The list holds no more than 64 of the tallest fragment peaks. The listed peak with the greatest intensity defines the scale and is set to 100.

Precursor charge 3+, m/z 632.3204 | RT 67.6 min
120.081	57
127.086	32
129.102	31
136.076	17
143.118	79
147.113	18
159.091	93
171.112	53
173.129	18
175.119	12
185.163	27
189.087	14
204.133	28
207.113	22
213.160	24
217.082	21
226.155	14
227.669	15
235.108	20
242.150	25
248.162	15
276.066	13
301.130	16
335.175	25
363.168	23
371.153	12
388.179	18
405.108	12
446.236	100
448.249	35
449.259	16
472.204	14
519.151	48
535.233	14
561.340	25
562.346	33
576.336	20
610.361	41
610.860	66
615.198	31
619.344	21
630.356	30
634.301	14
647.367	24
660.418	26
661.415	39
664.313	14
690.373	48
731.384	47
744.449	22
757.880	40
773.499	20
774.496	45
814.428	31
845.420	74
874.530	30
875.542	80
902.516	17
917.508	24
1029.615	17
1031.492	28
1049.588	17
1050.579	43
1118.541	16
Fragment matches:
  147.113 y1 +K
  248.162 y2 +T
  619.344 y5 +K(+43.01)AE
  690.373 y6 +A
  917.508 y8 +NL
  171.112 b2 +AV
  242.150 b3 +A
  664.313 b6 +YQM
  129.102 y1-H2O
  143.118 a2
  363.168 internal AYQ
  136.076 imm. Y
  159.091 imm. W
Top candidate: AVAYQMWQNLAK(+43.01)AETK, favoured

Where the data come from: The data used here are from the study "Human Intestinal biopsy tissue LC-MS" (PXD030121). Organism(s): Homo sapiens. Biopsy ground in liquid nitrogen, TCA/acetone precipitation, urea solubilisation, reduction/alkylation, trypsin digestion; EASY-nLC 1200 nanoflow LC, Orbitrap Exploris 480, label-free. Conditions of this sample: material: colon biopsy tissue; clinical group: severe ulcerative colitis; treatment: none (no infliximab history). The digestion used trypsin. Acquisition: HCD on Orbitrap Exploris 480.